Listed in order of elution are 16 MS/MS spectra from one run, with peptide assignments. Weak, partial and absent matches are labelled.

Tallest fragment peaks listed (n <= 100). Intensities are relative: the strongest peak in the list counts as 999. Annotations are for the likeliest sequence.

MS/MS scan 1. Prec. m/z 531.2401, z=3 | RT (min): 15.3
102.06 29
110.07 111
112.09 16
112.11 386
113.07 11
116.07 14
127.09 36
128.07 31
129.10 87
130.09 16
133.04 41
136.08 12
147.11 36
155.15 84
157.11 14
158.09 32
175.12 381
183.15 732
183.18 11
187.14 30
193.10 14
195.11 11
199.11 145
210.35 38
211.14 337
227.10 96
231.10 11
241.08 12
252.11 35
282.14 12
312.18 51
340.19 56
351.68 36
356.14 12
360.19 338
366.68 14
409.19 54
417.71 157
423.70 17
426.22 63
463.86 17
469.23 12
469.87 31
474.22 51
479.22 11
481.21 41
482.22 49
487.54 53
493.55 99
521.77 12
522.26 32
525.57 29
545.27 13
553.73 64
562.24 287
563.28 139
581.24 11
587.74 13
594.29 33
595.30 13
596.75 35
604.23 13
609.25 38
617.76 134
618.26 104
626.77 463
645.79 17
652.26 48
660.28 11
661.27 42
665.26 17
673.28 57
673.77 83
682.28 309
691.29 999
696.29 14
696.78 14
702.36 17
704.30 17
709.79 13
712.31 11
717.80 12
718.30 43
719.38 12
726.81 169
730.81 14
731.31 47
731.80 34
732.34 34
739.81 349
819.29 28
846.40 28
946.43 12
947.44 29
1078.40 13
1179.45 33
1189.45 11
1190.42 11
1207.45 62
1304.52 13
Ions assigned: 175.12 -> y1 +R; 312.18 -> y2 +H; 426.22 -> y3 +N; 563.28 -> y4 +H; 282.14 -> y4^2; 719.38 -> y5 +R; 360.19 -> y5^2; 417.71 -> y6^2 +D; 562.24 -> y8^2 +C(+57.02)E; 626.77 -> y9^2 +E; 691.29 -> y10^2 +E; 726.81 -> y11^2 +A; 211.14 -> b2 +(+26.02)-LA; 340.19 -> b3 +E; 469.23 -> b4 +E; 157.11 -> y1-H2O; 158.09 -> y1-NH3; 409.19 -> y3-NH3; 702.36 -> y5-NH3; 351.68 -> y5-NH3^2; 946.43 -> y7-NH3; 553.73 -> y8-NH3^2; 617.76 -> y9-H2O^2; 618.26 -> y9-NH3^2; 682.28 -> y10-H2O^2; 717.80 -> y11-H2O^2; 718.30 -> y11-NH3^2; 112.11 -> a1; 183.15 -> a2; 252.11 -> int(HN); 102.06 -> immonium E; 110.07 -> immonium H; 112.09 -> immonium R-NH3; 133.04 -> immonium C(cam)
ID: (+26.02)-LAEEC(+57.02)EDRHNHR - 80% or other - 20%

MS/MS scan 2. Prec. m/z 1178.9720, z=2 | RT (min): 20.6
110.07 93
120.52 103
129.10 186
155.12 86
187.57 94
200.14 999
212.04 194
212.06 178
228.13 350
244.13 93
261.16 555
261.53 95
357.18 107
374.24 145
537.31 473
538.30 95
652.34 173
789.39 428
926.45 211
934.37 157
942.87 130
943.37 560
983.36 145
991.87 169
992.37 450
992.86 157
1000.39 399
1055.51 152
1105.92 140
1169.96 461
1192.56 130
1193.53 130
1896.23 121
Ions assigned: 261.16 -> y2 +NK; 374.24 -> y3 +L; 537.31 -> y4 +Y; 652.34 -> y5 +D; 789.39 -> y6 +H; 926.45 -> y7 +H; 1192.56 -> y9 +HE; 942.87 -> y14^2; 1000.39 -> y15^2 +N(+0.98); 228.13 -> b2 +NI; 357.18 -> b3 +E; 991.87 -> b15^2; 129.10 -> y1-H2O; 244.13 -> y2-NH3; 934.37 -> y14-NH3^2; 983.36 -> b15-NH3^2; 200.14 -> a2; 1169.96 -> p-NH3^2; 110.07 -> immonium H; 943.37 -> y14^2 iso1; 992.37 -> b15^2 iso1
ID: NIEN(+0.98)EC(+57.02)NC(+57.02)EHEHHDYLNK at M+1 - 80% or NIENEC(+57.02)N(+0.98)C(+57.02)EHEHHDYLNK at M+1 - 10%
Protein: Peroxiredoxin (cotE, Q18BV5)

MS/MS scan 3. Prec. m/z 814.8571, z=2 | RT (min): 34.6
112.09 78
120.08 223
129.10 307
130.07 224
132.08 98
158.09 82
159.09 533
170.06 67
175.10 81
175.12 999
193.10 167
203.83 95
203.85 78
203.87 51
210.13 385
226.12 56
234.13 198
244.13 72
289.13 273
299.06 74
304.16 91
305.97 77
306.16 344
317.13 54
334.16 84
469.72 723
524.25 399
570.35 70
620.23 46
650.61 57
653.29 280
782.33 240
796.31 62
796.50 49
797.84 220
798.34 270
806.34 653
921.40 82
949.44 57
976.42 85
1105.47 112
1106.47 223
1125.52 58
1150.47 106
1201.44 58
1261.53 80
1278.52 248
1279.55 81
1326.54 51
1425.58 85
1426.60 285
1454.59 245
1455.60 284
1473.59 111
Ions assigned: 175.12 -> y1 +R; 524.25 -> y3 +YE(+57.02); 653.29 -> y4 +E; 782.33 -> y5 +E; 469.72 -> y6^2 +R; 334.16 -> b2 +WF; 976.42 -> b7; 1105.47 -> b8 +E; 1454.59 -> b10 +YE(+57.02); 158.09 -> y1-NH3; 921.40 -> y6-NH3; 1150.47 -> y8-NH3; 1278.52 -> y9-NH3; 1425.58 -> y10-NH3; 306.16 -> a2; 1426.60 -> a10; 806.34 -> p-NH3^2; 112.09 -> immonium R-NH3; 120.08 -> immonium F; 159.09 -> immonium W; 1455.60 -> b10 iso1
ID: WFQNDREEYE(+57.02)R - 65% or other - 35%

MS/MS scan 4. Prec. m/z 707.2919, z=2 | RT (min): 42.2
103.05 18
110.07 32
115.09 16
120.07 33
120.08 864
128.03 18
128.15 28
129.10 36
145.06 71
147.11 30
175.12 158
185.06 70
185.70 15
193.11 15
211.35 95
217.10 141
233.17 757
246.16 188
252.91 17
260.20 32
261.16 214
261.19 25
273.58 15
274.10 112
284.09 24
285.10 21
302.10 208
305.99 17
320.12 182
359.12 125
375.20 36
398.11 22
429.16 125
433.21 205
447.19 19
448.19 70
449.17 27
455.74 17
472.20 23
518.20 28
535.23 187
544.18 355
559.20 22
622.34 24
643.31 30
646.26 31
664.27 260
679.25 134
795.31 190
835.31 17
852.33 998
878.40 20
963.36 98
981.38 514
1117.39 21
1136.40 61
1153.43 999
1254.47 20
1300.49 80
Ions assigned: 175.12 -> y1 +R; 246.16 -> y2 +A; 375.20 -> y3 +E; 535.23 -> y4 +C(+57.02); 664.27 -> y5 +E; 795.31 -> y6 +M; 852.33 -> y7 +G; 981.38 -> y8 +E; 1153.43 -> y9 +D(+57.02); 1300.49 -> y10 +F; 261.16 -> b2 +LF; 433.21 -> b3 +D(+57.02); 518.20 -> y4-NH3; 646.26 -> y5-H2O; 835.31 -> y7-NH3; 963.36 -> y8-H2O; 1136.40 -> y9-NH3; 233.17 -> a2; 274.10 -> int(D(+57.02)E-CO); 284.09 -> int(D(+57.02)E-H2O); 302.10 -> int(D(+57.02)E); 320.12 -> int(FD(+57.02)); 359.12 -> int(D(+57.02)EG); 449.17 -> int(FD(+57.02)E); 120.08 -> immonium F
ID: LFD(+57.02)EGMEC(+57.02)EAR - 90%
Modified residues: carbamidomethylation on D3 and carbamidomethylation on C8; Precursor mass error: -0.6 ppm; Share of listed intensity explained: 80%; Protein: Uncharacterized protein (CD630_15810, Q186D6)

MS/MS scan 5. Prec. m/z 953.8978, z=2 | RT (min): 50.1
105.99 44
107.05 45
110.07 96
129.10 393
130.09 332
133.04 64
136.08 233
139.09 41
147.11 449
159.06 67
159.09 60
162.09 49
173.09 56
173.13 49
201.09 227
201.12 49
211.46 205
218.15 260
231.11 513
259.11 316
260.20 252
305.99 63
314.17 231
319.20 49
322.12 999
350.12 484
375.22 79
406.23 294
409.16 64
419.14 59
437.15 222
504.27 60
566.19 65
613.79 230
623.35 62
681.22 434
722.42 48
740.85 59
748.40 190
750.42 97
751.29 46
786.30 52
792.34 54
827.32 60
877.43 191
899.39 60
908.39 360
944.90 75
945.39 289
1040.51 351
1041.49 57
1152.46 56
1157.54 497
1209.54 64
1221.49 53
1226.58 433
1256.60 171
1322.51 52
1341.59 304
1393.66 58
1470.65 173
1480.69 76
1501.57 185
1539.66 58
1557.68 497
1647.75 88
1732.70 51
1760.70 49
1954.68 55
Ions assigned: 147.11 -> y1 +K; 218.15 -> y2 +A; 319.20 -> y3 +T; 406.23 -> y4 +S; 748.40 -> y7 +RGE; 877.43 -> y8 +E; 1040.51 -> y9 +Y; 1226.58 -> y10 +W; 613.79 -> y10^2; 1341.59 -> y11 +D; 1470.65 -> y12 +E; 1557.68 -> y13 +S; 350.12 -> b2 +(+26.02)-C(+57.02)Y; 437.15 -> b3 +S; 566.19 -> b4 +E; 681.22 -> b5 +D; 1501.57 -> b11; 751.29 -> b11^2; 1760.70 -> b14 +STA; 129.10 -> y1-H2O; 130.09 -> y1-NH3; 201.12 -> y2-NH3; 1209.54 -> y10-NH3; 1539.66 -> y13-H2O; 419.14 -> b3-H2O; 786.30 -> b12-NH3^2; 159.06 -> a1; 322.12 -> a2; 409.16 -> a3; 1732.70 -> a14; 944.90 -> p-H2O^2; 945.39 -> p-NH3^2; 173.09 -> int(TA); 133.04 -> immonium C(cam); 136.08 -> immonium Y; 159.09 -> immonium W
ID: (+26.02)-C(+57.02)YSEDWYERGESTAK - 85% or other - 15%
Modified residues: an acetaldehyde adduct on the N-terminus and carbamidomethylation on C1; Precursor mass error: -1.5 ppm; Share of listed intensity explained: 65%; Protein: Uncharacterized protein (CD630_15810, Q186D6)

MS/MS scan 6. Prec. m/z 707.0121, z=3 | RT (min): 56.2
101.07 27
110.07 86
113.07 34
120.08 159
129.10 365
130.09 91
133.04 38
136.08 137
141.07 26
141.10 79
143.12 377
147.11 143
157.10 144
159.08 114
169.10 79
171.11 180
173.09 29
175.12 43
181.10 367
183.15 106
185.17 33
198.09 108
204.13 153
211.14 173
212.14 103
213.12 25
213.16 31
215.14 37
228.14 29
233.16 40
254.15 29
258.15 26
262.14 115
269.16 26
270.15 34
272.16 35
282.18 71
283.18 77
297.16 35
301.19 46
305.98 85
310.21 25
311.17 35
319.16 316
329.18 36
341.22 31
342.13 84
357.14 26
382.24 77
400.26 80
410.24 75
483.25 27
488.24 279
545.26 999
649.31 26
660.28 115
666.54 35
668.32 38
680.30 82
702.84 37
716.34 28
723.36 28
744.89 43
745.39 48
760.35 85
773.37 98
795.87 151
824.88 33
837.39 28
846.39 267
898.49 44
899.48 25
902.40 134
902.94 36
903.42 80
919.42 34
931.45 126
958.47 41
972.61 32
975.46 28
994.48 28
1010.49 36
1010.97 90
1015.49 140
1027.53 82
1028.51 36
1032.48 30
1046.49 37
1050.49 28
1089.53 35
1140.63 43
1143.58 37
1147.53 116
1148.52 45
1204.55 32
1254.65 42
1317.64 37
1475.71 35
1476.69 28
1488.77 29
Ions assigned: 147.11 -> y1 +K; 262.14 -> y2 +D; 545.26 -> y4 +PE(+57.02); 660.28 -> y5 +D; 773.37 -> y6 +I; 902.40 -> y7 +E; 1015.49 -> y8 +L; 1143.58 -> y9 +K; 702.84 -> y11^2 +C(+57.02)T; 760.35 -> y12^2 +D; 795.87 -> y13^2 +A; 846.39 -> y14^2 +T; 902.94 -> y15^2 +L; 931.45 -> y16^2 +G; 1010.49 -> y18^2 +GT; 157.10 -> b2 +VG; 258.15 -> b3 +T; 130.09 -> y1-NH3; 837.39 -> y14-H2O^2; 297.16 -> b4-H2O; 410.24 -> b5-H2O; 129.10 -> a2; 254.15 -> int(TGL-H2O); 272.16 -> int(TGL); 329.18 -> int(GTGL); 133.04 -> immonium C(cam)
ID: VGTGLTADC(+57.02)TKLEIDPE(+57.02)DK - 40% or VGTGLTADC(+57.02)TKLEIDPED(+57.02)K - 30% or VGTGLTADC(+57.02)TKLEID(+57.02)PEDK - 5% or other - 25%
The doubt is over which residue is modified.

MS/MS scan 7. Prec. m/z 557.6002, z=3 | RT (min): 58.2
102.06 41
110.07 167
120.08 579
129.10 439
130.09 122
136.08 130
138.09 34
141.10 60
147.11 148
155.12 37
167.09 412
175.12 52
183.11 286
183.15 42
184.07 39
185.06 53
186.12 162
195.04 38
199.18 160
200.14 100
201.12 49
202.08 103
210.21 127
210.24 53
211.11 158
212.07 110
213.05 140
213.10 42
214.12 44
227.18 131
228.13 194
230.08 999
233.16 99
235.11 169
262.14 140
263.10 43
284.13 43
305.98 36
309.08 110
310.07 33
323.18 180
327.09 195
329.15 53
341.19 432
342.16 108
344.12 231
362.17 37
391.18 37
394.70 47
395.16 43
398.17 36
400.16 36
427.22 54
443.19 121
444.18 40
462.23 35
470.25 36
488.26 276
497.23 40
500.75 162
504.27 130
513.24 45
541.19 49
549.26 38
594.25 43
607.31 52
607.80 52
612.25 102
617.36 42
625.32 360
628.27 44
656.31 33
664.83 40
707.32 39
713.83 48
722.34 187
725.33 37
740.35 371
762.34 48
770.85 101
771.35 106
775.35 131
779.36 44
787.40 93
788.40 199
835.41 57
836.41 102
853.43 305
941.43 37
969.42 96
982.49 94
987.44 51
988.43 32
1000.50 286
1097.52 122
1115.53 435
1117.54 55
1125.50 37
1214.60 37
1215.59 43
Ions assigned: 147.11 -> y1 +K; 341.19 -> y2 +H(+57.02); 488.26 -> y3 +F; 625.32 -> y4 +H; 740.35 -> y5 +D; 853.43 -> y6 +L; 427.22 -> y6^2; 1000.50 -> y7 +F; 500.75 -> y7^2; 1115.53 -> y8 +D; 1214.60 -> y9 +V; 607.80 -> y9^2; 664.83 -> y10^2 +N; 722.34 -> y11^2 +D; 779.36 -> y12^2 +N; 228.13 -> b2 +IN; 129.10 -> y1-H2O; 130.09 -> y1-NH3; 323.18 -> y2-H2O; 470.25 -> y3-H2O; 607.31 -> y4-H2O; 362.17 -> y5-NH3^2; 835.41 -> y6-H2O; 836.41 -> y6-NH3; 982.49 -> y7-H2O; 1097.52 -> y8-H2O; 549.26 -> y8-H2O^2; 656.31 -> y10-NH3^2; 713.83 -> y11-NH3^2; 770.85 -> y12-NH3^2; 211.11 -> b2-NH3; 200.14 -> a2; 186.12 -> int(NV-CO); 202.08 -> int(ND-CO); 214.12 -> int(NV); 230.08 -> int(ND); 235.11 -> int(DF-CO); 263.10 -> int(DF); 329.15 -> int(DNV); 342.16 -> int(FH(+57.02)); 344.12 -> int(NDN); 443.19 -> int(NDNV); 594.25 -> int(DHFH(+57.02)); 110.07 -> immonium H; 120.08 -> immonium F; 771.35 -> y12-NH3^2 iso1
ID: INDNVDFLDHFH(+57.02)K - 90%
Modified residues: carbamidomethylation on H12; Precursor mass error: -3.6 ppm; Share of listed intensity explained: 65%; Protein: YmaF family (CD630_36200, Q181M3)

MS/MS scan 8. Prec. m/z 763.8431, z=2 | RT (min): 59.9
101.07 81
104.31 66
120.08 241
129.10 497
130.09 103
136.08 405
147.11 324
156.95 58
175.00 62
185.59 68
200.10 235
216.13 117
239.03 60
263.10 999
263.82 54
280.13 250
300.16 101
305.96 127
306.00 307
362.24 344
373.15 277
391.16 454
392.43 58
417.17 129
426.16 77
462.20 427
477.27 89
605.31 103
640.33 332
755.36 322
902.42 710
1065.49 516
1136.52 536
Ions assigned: 147.11 -> y1 +K; 362.24 -> y3 +SK; 477.27 -> y4 +D; 640.33 -> y5 +Y; 755.36 -> y6 +D; 902.42 -> y7 +F; 1065.49 -> y8 +Y; 1136.52 -> y9 +A; 263.10 -> b2 +(+27.99)-YA; 391.16 -> b3 +Q; 462.20 -> b4 +A; 129.10 -> y1-H2O; 130.09 -> y1-NH3; 373.15 -> b3-H2O; 200.10 -> int(AQ); 216.13 -> int(SK); 426.16 -> int(YFD); 101.07 -> immonium Q; 120.08 -> immonium F; 136.08 -> immonium Y
ID: (+27.99)-YAQAYFDYDSKK - 90%
Modified residues: formylation on the N-terminus; Precursor mass error: -0.6 ppm; Share of listed intensity explained: 83%; Protein: Pyruvate:ferredoxin oxidoreductase (pfo, Q183B6)

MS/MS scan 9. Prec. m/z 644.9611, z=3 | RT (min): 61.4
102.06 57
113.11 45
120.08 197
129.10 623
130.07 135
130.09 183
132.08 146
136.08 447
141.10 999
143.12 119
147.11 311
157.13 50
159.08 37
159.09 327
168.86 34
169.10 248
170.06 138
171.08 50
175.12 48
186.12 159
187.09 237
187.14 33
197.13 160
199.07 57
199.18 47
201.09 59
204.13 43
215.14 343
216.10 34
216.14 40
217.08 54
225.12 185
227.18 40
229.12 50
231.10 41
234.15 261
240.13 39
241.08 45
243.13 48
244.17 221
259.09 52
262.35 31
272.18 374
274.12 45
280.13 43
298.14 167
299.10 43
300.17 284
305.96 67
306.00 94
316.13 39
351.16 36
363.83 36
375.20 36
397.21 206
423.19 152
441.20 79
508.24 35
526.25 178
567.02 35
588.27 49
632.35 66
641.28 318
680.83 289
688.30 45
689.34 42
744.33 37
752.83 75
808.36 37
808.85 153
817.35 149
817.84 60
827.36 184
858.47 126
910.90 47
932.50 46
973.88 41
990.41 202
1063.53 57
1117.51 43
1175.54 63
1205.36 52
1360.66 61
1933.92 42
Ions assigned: 147.11 -> y1 +K; 234.15 -> y2 +S; 397.21 -> y3 +Y; 526.25 -> y4 +E; 641.28 -> y5 +D; 827.36 -> y6 +W; 990.41 -> y7 +Y; 1175.54 -> y8 +K(+57.02); 588.27 -> y8^2; 752.83 -> y11^2 +EAE; 817.35 -> y12^2 +E; 300.17 -> b2 +LW; 129.10 -> y1-H2O; 130.09 -> y1-NH3; 216.14 -> y2-H2O; 508.24 -> y4-H2O; 744.33 -> y11-NH3^2; 808.36 -> y12-H2O^2; 808.85 -> y12-NH3^2; 272.18 -> a2; 102.06 -> immonium E; 136.08 -> immonium Y; 159.09 -> immonium W
ID: LWEEAEK(+57.02)YWDEYSK - 90%
Modified residues: carbamidomethylation on K7; Precursor mass error: +1.9 ppm; Share of listed intensity explained: 43%; Protein: Uncharacterized protein (CD630_15810, Q186D6)

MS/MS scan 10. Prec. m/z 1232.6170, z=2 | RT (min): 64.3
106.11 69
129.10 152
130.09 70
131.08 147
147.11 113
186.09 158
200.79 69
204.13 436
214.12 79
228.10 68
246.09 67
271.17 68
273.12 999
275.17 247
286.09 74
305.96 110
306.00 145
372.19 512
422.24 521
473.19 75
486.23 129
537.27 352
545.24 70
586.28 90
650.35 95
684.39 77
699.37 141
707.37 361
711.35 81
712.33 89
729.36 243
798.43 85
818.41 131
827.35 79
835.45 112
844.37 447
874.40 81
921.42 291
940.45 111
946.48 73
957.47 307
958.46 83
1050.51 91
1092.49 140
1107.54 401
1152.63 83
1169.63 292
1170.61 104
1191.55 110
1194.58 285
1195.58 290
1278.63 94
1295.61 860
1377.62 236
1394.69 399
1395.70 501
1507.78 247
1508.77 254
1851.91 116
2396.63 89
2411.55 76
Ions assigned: 147.11 -> y1 +K; 204.13 -> y2 +G; 275.17 -> y3 +A; 422.24 -> y4 +F; 537.27 -> y5 +D; 650.35 -> y6 +L; 707.37 -> y7 +G; 1050.51 -> y10 +SQQ; 1107.54 -> y11 +G; 1194.58 -> y12 +S; 1295.61 -> y13 +T; 1394.69 -> y14 +V; 1507.78 -> y15 +L; 273.12 -> b2 +(+57.02)-TN; 372.19 -> b3 +V; 486.23 -> b4 +N; 729.36 -> b6 +KD; 844.37 -> b7 +D; 957.47 -> b8 +I; 129.10 -> y1-H2O; 130.09 -> y1-NH3; 818.41 -> y8-NH3; 711.35 -> b6-H2O; 712.33 -> b6-NH3; 827.35 -> b7-NH3; 131.08 -> a1; 186.09 -> int(QG); 214.12 -> int(NV); 1195.58 -> y12 iso1; 1395.70 -> y14 iso1; 1508.77 -> y15 iso1
ID: (+57.02)-TNVNKDDILVTSGSQQGLDFAGK - 70% or other - 30%

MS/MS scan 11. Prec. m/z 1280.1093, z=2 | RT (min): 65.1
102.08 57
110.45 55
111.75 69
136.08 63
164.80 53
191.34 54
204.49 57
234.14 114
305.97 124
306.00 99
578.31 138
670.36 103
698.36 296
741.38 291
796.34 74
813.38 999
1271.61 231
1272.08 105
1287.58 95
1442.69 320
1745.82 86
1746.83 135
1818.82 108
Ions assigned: 234.14 -> y2 +SK; 578.31 -> y6; 741.38 -> y7 +Y; 1271.61 -> y12; 1745.82 -> y17; 698.36 -> b6; 813.38 -> b7 +N(+0.98); 1287.58 -> b12; 670.36 -> a6; 136.08 -> immonium Y; 1746.83 -> y17 iso1
ID: RENANIN(+0.98)GNTAMGTMLQYGSTVSK at M+1 - 90%
Modified residues: deamidation on N7; Share of listed intensity explained: 68%; Protein: Anaerobic ribonucleoside triphosphate reductase (nrdD, Q18CJ6)

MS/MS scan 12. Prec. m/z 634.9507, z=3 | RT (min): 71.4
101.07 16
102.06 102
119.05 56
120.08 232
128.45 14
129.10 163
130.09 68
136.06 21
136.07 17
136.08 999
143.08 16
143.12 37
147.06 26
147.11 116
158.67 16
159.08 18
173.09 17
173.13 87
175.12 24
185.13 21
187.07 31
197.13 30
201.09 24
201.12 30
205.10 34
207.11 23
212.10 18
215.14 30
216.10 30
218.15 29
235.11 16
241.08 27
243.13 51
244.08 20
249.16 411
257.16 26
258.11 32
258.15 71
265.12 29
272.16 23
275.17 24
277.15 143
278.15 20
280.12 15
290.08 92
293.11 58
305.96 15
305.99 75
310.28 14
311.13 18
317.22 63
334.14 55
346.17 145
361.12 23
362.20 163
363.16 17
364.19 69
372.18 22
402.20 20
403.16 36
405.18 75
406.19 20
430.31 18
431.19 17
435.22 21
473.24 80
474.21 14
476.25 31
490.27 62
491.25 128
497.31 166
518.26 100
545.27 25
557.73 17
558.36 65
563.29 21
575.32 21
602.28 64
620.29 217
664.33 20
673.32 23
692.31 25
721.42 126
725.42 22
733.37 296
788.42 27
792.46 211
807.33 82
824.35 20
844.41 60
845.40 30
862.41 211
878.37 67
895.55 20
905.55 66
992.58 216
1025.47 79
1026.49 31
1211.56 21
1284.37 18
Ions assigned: no assignments
ID: not identified

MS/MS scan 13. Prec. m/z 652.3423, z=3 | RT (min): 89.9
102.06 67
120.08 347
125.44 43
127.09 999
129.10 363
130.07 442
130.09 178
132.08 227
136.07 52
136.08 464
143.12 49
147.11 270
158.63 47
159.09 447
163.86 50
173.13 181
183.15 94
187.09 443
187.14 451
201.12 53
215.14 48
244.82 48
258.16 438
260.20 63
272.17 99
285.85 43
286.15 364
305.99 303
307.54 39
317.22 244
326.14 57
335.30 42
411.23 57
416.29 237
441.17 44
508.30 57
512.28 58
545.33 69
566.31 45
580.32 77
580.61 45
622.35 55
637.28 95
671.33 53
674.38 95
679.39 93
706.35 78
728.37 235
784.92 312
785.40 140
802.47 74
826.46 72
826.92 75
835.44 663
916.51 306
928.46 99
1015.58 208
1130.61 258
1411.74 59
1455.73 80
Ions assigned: 147.11 -> y1 +K; 260.20 -> y2 +L; 317.22 -> y3 +G; 416.29 -> y4 +V; 545.33 -> y5 +E; 674.38 -> y6 +E; 802.47 -> y7 +K; 916.51 -> y8 +N; 1015.58 -> y9 +V; 508.30 -> y9^2; 1130.61 -> y10 +D; 622.35 -> y11^2 +L; 1455.73 -> y13 +D(-18.01)D; 728.37 -> y13^2; 784.92 -> y14^2 +I; 835.44 -> y15^2 +T; 928.46 -> y16^2 +W; 286.15 -> b2 +VW; 129.10 -> y1-H2O; 130.09 -> y1-NH3; 826.92 -> y15-NH3^2; 258.16 -> a2; 187.14 -> int(TI-CO); 215.14 -> int(TI); 326.14 -> int(ID(-18.01)D); 441.17 -> int(D(-18.01)DLD); 102.06 -> immonium E; 159.09 -> immonium W
ID: VWTID(-18.01)DLDVNKEEVGLK - 45% or VWTIDD(-18.01)LDVNKEEVGLK - 45%
The doubt is over which residue is modified.
Protein: Electron transfer flavoprotein small subunit (etfB1, Q188I4)

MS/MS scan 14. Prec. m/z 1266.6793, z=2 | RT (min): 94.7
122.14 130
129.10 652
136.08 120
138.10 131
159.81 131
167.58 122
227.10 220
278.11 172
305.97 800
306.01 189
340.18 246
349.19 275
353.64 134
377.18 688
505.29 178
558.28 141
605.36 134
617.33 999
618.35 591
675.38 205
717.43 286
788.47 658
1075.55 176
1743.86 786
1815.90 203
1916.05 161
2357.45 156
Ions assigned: 617.33 -> y5; 1075.55 -> y9; 1743.86 -> y15; 618.35 -> b6; 717.43 -> b7 +V; 788.47 -> b8 +A; 129.10 -> y1-H2O; 227.10 -> int(EP); 278.11 -> int(GYG); 340.18 -> int(PEI); 349.19 -> int(KGY); 377.18 -> int(GYGV); 136.08 -> immonium Y
ID: IKGYGVVAPSLEELSLEEPEIMK at M+1 - 60% or other - 40%

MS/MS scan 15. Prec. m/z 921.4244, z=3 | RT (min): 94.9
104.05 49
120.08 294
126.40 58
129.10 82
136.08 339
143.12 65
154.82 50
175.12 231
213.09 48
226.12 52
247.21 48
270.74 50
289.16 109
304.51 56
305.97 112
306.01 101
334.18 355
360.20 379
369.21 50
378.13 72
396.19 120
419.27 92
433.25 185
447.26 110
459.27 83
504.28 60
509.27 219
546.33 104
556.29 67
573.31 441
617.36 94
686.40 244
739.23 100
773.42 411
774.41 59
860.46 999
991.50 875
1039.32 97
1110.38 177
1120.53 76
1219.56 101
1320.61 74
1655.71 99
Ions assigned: 175.12 -> y1 +R; 289.16 -> y2 +N; 360.20 -> y3 +A; 459.27 -> y4 +V; 573.31 -> y5 +N; 686.40 -> y6 +L; 773.42 -> y7 +S; 860.46 -> y8 +S; 991.50 -> y9 +M; 1320.61 -> y12 +DDV; 334.18 -> b3 +IGY; 447.26 -> b4 +I; 546.33 -> b5 +V; 617.36 -> b6 +A; 556.29 -> y5-NH3; 143.12 -> a2; 433.25 -> int(GYIV); 104.05 -> immonium M; 120.08 -> immonium F; 136.08 -> immonium Y
ID: IGYIVANGQM(+15.99)DDFDDVMSSLNVANR at M+2 - 60% or IGYIVAN(+0.98)GQM(+15.99)DDFDDVMSSLNVANR at M+1 - 35%
A deamidated peptide is hard to tell from a heavier isotope of the unmodified one.
Protein: Aminotransferase (CD630_28280, Q183R4)

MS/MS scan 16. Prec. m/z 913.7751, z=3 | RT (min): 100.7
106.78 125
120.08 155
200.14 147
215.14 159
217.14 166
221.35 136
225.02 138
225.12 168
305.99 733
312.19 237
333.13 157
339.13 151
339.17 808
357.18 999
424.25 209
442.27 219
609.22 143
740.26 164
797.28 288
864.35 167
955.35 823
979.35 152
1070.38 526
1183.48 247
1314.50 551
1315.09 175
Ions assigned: 609.22 -> y5; 740.26 -> y6 +M; 797.28 -> y7 +G; 955.35 -> y9 +GT; 1070.38 -> y10 +D; 357.18 -> b3 +ELN; 225.12 -> b2-H2O; 339.17 -> b3-H2O; 215.14 -> a2; 312.19 -> int(IPT); 442.27 -> int(LNTI)
ID: ELNIPTIVSLNTIM(+15.99)IDGTGMC(+57.02)GGC(+57.02)R at M+1 - 85% or other - 15%
Modified residues: oxidation on M14, carbamidomethylation on C21 and carbamidomethylation on C24; Share of listed intensity explained: 57%; Protein: Ferredoxin--NADP(+) reductase subunit alpha (CD630_15360, Q18C55)

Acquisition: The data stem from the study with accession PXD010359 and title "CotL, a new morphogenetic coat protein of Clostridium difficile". The sample derives from Clostridioides difficile 630. Experimental condition: strain: 630; material: spores; extract: total spore proteins, urea 8 M. Digestion of the proteins employed trypsin. Which instrument and fragmentation? Q Exactive HF and HCD.